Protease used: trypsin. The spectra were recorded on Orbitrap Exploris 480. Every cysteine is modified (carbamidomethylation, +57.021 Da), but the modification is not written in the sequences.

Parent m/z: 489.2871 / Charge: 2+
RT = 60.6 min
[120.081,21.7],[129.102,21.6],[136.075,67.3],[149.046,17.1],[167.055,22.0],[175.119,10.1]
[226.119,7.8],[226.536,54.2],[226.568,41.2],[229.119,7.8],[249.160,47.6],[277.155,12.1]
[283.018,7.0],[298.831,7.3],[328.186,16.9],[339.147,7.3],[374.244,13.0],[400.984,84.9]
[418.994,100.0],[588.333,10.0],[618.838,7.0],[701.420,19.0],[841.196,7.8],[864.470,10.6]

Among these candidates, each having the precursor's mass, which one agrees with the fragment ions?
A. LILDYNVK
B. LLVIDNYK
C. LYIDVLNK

C fits best.

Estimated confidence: secure
Peaks accounted for:
- 129.102: y(1)-H2O
- 136.075: immonium Y
- 249.160: a(2)
- 277.155: b(2)
- 328.186: int. IDV
- 374.244: y(3)
- 588.333: y(5)
- 701.420: y(6)
- 864.470: y(7)